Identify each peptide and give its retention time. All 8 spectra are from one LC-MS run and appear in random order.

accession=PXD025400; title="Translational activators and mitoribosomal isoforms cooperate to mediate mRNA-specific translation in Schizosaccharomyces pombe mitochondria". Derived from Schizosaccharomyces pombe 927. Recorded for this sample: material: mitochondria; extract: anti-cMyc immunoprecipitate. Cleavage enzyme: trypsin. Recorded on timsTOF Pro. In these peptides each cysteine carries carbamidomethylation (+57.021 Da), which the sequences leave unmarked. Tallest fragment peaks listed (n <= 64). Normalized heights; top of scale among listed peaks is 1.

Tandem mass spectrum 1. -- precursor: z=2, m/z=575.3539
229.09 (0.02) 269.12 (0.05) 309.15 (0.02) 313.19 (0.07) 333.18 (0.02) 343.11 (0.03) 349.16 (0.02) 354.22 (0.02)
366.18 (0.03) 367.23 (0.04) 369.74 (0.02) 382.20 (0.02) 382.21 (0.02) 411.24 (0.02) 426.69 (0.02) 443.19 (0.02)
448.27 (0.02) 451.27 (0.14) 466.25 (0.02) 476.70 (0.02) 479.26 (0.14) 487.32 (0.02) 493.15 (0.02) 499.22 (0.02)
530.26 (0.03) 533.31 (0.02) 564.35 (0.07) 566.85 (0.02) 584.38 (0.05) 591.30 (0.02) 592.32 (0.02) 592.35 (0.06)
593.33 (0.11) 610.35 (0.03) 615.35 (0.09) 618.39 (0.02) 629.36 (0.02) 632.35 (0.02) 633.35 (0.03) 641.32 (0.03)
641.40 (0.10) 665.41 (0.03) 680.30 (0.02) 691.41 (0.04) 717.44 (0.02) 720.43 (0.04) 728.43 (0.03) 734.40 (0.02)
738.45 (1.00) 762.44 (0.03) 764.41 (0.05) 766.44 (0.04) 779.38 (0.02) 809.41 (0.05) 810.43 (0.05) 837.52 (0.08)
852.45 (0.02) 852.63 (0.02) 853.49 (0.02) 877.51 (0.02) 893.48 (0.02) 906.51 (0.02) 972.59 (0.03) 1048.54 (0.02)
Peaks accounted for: internal GPN = 269.12, b3+ = 313.19, internal PGPN = 366.18, internal QVPG = 382.21, internal PGPNL = 479.26, y4+ = 487.32, y5+ = 584.38, internal PGPNLL = 592.35, y6+ = 641.40, y7+ = 738.45, y8+ = 837.52
Plausible peptides:
1) IAQVPGPNLLK (confidence 99%)
Recorded at 64.7 min

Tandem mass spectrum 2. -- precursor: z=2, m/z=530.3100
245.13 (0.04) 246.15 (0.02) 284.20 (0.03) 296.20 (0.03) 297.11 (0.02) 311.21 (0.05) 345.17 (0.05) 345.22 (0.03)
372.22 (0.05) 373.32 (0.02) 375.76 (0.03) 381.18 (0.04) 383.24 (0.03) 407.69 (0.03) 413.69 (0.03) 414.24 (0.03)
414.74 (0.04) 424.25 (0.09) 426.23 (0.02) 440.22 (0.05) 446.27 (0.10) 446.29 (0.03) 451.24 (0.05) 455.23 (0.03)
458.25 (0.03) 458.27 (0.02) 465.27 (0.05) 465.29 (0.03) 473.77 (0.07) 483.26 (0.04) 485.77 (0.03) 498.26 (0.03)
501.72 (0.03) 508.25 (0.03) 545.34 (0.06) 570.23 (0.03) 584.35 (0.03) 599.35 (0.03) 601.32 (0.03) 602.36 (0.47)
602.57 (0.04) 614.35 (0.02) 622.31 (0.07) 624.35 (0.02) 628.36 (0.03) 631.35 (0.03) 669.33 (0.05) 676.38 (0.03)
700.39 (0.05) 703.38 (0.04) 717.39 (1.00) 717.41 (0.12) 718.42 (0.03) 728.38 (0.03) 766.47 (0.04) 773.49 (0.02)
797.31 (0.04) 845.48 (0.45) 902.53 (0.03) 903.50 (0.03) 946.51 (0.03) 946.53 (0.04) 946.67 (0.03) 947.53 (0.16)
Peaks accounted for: y2+ = 246.15, y3+ = 345.22, y8-H2O++ = 414.24, y8-NH3++ = 414.74, y4+ = 446.27, b4+ = 458.27, y9++ = 473.77, b5-NH3+ = 498.26, y5+ = 545.34, y6-H2O+ = 584.35, y6+ = 602.36, b6+ = 614.35, y7+ = 717.39, y8+ = 845.48, y9+ = 946.53
Plausible peptides:
1) ITKDGVTVAR (confidence 99%)
Recorded at 29.5 min

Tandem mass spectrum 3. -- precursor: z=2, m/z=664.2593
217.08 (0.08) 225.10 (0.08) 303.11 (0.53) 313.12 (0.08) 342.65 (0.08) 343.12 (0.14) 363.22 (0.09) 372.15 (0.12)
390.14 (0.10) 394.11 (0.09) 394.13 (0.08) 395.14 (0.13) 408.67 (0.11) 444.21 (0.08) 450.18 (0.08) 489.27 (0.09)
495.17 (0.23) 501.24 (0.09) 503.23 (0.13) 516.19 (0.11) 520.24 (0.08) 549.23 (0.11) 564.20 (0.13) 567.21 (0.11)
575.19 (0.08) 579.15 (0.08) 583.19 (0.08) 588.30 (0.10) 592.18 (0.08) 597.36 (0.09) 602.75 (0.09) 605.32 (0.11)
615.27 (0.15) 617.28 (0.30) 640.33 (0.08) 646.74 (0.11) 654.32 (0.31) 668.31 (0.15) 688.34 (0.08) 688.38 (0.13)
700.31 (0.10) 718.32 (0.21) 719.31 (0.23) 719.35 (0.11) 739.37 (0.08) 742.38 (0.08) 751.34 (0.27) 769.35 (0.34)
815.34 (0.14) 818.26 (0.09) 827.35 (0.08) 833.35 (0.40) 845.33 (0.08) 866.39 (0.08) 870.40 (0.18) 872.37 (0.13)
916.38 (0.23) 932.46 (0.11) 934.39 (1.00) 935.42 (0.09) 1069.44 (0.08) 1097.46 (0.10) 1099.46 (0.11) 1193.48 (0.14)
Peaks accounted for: y2+ = 303.11, y3+ = 390.14, b3+ = 394.13, internal DTNL = 444.21, b4+ = 495.17, y4+ = 503.23, y9++ = 549.23, b5-H2O+ = 592.18, y5+ = 617.28, y6-H2O+ = 700.31, y6+ = 718.32, y7-CH4SO+ = 769.35, y7-H2O+ = 815.34, y7+ = 833.35, y8-CH4SO+ = 870.40, y8-H2O+ = 916.38, y8+ = 934.39, y9+ = 1097.46
Plausible peptides:
1) DDYTDTNLSHM[Oxidation] (confidence 99%)
Recorded at 44.0 min

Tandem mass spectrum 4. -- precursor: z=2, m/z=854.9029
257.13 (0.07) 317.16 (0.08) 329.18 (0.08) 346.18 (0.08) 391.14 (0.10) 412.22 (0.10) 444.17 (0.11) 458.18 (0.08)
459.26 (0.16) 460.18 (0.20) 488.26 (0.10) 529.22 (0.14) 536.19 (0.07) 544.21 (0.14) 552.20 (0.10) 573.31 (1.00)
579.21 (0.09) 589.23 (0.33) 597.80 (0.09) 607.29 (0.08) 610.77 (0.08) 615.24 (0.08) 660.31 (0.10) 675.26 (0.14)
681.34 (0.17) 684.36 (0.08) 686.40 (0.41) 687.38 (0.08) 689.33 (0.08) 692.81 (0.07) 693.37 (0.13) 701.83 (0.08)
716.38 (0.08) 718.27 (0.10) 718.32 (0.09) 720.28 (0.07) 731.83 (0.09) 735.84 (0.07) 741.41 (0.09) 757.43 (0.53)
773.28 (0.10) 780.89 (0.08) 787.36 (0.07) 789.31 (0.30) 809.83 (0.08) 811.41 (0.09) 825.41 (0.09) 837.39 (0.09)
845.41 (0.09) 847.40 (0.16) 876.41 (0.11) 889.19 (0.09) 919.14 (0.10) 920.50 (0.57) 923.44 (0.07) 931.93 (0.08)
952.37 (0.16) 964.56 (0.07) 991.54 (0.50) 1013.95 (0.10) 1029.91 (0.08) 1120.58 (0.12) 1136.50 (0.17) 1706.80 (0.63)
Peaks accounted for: y4+ = 346.18, y5+ = 459.26, b4+ = 460.18, y6+ = 573.31, b5+ = 589.23, y7+ = 686.40, y13++ = 689.33, b6+ = 718.27, y8+ = 757.43, b7+ = 789.31, y9+ = 920.50, b8+ = 952.37, y10+ = 991.54, y11+ = 1120.58, b10+ = 1136.50
Plausible peptides:
1) MEAQEEAYAINIGGGR (confidence 99%)
Recorded at 63.2 min

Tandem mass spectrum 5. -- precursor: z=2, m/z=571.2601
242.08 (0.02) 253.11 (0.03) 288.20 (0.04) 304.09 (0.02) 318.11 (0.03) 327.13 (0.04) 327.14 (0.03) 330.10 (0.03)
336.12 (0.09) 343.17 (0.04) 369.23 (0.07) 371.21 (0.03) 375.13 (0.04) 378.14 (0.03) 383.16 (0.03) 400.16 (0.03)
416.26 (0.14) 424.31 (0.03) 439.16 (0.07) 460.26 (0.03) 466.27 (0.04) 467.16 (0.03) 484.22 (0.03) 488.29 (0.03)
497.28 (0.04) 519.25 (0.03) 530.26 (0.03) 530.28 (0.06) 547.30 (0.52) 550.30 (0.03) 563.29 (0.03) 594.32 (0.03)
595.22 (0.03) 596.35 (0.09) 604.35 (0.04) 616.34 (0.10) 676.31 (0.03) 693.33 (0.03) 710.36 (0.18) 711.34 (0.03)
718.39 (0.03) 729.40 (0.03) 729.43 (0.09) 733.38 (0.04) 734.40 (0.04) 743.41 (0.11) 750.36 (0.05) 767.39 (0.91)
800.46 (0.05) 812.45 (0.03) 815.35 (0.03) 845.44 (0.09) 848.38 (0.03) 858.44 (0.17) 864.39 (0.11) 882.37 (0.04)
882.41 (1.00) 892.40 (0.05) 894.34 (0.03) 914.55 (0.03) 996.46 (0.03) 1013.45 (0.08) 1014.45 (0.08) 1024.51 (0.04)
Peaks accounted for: y2+ = 288.20, internal MDG = 304.09, internal AMD = 318.11, internal DGY = 336.12, b4+ = 375.13, y3+ = 416.26, y4-NH3+ = 530.28, y4+ = 547.30, b6+ = 595.22, y5-NH3+ = 693.33, y5+ = 710.36, y6-NH3+ = 750.36, y6+ = 767.39, y7-H2O+ = 864.39, y7+ = 882.41, y8+ = 1013.45, y8+ isotope = 1014.45
Plausible peptides:
1) GAMDGYMQLR (confidence 99%)
Recorded at 60.7 min

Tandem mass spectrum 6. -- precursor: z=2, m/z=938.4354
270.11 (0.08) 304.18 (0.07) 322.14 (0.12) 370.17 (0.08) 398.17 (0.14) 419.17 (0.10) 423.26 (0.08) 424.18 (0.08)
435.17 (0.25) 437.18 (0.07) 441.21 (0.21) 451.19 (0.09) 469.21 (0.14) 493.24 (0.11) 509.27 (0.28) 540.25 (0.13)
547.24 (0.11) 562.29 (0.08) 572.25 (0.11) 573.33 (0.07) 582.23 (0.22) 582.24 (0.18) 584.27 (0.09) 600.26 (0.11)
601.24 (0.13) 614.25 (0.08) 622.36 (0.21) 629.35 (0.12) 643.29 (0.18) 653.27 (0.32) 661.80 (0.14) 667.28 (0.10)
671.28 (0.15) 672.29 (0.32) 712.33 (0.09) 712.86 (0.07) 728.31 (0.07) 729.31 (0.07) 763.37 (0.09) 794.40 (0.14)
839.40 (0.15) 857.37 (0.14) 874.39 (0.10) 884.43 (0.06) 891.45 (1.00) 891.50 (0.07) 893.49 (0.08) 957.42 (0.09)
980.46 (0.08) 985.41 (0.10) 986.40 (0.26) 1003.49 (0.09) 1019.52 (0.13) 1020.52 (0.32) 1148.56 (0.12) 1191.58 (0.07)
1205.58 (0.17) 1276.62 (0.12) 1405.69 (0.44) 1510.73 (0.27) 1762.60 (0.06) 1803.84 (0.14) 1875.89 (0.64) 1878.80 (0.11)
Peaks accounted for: internal PGD = 270.11, internal YSF = 398.17, b4-H2O+ = 435.17, y4+ = 509.27, a5+ = 572.25, b5-H2O+ = 582.24, b5+ = 600.26, y5+ = 622.36, a6+ = 643.29, b6-H2O+ = 653.27, b6+ = 671.28, b7+ = 728.31, y7+ = 794.40, y8+ = 891.45, b9+ = 985.41, y9+ = 1019.52, y10+ = 1148.56, y11+ = 1205.58, y12+ = 1276.62, y13-H2O+ = 1405.69, y14+ = 1510.73
Plausible peptides:
1) AMYSFAGEQPGDLSFQK (confidence 99%)
Recorded at 74.9 min

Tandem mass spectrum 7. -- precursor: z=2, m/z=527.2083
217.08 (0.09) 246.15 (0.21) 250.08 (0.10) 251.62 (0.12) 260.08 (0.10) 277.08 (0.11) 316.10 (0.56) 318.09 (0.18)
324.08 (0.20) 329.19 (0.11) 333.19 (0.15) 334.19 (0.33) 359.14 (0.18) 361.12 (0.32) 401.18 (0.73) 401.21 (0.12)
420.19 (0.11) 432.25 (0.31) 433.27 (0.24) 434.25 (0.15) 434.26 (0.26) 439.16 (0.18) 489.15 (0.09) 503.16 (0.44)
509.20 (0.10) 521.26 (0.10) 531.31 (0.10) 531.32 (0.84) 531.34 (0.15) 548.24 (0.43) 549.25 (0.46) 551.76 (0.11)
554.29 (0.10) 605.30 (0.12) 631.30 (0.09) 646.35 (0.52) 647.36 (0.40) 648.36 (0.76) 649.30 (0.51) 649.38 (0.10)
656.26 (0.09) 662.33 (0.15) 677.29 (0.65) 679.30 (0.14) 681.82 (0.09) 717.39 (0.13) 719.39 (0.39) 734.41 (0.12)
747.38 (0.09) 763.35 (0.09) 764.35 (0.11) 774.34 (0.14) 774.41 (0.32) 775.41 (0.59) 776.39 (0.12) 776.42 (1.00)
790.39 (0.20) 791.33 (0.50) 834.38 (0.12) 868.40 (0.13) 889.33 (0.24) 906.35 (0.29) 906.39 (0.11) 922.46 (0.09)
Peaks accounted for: b3+ = 401.18, y4-NH3+ = 489.15, b4+ = 548.24, a5+ = 649.30, b5+ = 677.29, b6+ = 791.33, b7-NH3+ = 889.33, b7+ = 906.35
Plausible peptides:
1) REDFENDE (confidence 95%)
Looks chimeric with: EM[Oxidation]GADVVSAR, 2+, precursor 525.75. Ions: y2+ = 246.15, y3+ = 333.19, y4+ = 432.25, y5+ = 531.32, y6+ = 646.35, y7+ = 717.39, y8+ = 774.41
Recorded at 33.7 min

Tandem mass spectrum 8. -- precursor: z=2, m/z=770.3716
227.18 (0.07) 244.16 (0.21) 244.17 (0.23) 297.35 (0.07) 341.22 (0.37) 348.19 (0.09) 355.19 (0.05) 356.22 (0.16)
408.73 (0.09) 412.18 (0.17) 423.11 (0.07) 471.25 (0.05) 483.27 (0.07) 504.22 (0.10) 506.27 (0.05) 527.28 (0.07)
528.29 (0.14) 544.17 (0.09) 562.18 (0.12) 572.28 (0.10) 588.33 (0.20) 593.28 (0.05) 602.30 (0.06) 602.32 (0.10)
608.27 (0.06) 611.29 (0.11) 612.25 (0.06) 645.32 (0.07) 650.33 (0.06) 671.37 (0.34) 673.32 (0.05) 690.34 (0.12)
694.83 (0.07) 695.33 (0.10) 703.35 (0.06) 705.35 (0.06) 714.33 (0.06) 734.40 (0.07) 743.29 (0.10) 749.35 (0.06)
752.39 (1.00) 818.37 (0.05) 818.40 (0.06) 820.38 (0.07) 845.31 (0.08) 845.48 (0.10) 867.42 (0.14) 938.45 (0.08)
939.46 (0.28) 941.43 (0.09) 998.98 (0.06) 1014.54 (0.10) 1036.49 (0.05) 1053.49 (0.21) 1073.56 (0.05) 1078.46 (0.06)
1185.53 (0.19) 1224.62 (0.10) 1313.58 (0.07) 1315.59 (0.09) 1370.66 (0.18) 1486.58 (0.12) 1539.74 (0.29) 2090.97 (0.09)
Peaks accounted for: b2+ = 227.18, y2+ = 244.17, y3+ = 341.22, b3+ = 356.22, internal ADPQ = 412.18, y5+ = 527.28, a6+ = 645.32, b6+ = 673.32, y7+ = 752.39, y8+ = 867.42, y9+ = 938.45, y10+ = 1053.49, y12+ = 1313.58, precursor+ = 1539.74
Plausible peptides:
1) ILEMDADPQGEPPK (confidence 99%)
Recorded at 56.9 min